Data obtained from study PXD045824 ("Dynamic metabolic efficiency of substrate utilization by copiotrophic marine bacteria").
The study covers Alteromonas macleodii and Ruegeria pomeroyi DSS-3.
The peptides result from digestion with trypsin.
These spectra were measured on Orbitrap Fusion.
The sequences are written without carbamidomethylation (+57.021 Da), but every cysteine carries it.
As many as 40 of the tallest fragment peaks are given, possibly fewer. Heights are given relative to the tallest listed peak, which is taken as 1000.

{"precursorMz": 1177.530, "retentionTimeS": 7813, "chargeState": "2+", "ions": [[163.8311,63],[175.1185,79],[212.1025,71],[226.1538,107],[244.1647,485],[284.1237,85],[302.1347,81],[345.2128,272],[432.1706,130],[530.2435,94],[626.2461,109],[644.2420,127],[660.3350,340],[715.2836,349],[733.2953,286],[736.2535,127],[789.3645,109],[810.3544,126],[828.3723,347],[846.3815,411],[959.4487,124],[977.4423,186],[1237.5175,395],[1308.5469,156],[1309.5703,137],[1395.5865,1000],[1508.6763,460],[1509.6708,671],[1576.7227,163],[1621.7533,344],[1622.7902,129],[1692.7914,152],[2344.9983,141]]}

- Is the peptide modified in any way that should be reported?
  The answer is no.

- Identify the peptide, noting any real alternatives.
  - AGSTDTEALISAMEGMEWETPK (0.99)

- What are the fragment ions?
  1395.5865: y12
1509.6708: y13 13C
244.1647: y2
1508.6763: y13
846.3815: b9
1237.5175: y10
715.2836: b8-H2O
828.3723: b9-H2O
1621.7533: y14
660.3350: y5
733.2953: b8
345.2128: y3
977.4423: y8
1308.5469: y11
1692.7914: y15
432.1706: b5
226.1538: y2-H2O
284.1237: internal-TEA-H2O
302.1347: internal-TEA

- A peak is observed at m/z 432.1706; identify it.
  Ion: b5. m/z: 432.1706. Corresponds to the first 5 residues (AGSTD), charge 1+.

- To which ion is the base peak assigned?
  The ion at m/z 1395.5865 is y12, corresponding to the last 12 residues (SAMEGMEWETPK), charge 1+.